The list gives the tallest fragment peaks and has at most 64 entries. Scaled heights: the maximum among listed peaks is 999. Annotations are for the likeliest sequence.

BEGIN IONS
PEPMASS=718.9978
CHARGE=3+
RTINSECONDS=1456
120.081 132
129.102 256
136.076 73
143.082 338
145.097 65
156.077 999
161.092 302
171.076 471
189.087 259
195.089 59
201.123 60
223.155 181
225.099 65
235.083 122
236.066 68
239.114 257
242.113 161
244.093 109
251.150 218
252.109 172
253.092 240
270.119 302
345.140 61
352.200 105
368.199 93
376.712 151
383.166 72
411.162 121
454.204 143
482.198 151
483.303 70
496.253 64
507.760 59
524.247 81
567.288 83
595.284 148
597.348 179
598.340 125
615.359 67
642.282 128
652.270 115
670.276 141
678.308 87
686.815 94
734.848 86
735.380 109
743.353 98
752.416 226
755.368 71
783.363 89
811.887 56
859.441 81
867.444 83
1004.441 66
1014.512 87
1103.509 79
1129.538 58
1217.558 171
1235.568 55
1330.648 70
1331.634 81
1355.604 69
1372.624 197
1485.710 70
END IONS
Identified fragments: 156.08: y1+ +H, 270.12: y2+ +N, 752.42: y6+, 376.71: y6++, 867.44: y7+ +D, 1014.51: y8+ +F, 507.76: y8++, 1129.54: y9+ +D, 1372.62: y12+ +GGE, 686.82: y12++, 1485.71: y13+ +L, 743.35: y13++, 811.89: y14++ +H, 189.09: b2+ +ST, 670.28: b7+, 783.36: b8+ +L, 252.11: y2-H2O+, 253.09: y2-NH3+, 368.20: y6-NH3++, 1355.60: y12-NH3+, 678.31: y12-NH3++, 734.85: y13-NH3++, 171.08: b2-H2O+, 242.11: b3-H2O+, 652.27: b7-H2O+, 161.09: a2+, 642.28: a7+, 755.37: a8+, 223.16: int(HL-CO), 239.11: int(TH), 244.09: int(AGD), 251.15: int(HL), 345.14: int(TAGD), 352.20: int(THL), 411.16: int(GDTH), 483.30: int(NRLV), 120.08: imm(F)
Putative peptide: STAGDTHLGGEDFDNRLVNH, 0.99
Mods: none | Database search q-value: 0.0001 | Termini: one end was not made by the enzyme | Stretches of unproven order: S1-T2, A3-T6, G9-E11, N15-V18

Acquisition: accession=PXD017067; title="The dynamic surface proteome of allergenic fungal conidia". Sample conditions: organism: Alternaria alternata; material: resting conidia. The proteins had been digested by trypsin. Acquisition instrument: Q Exactive.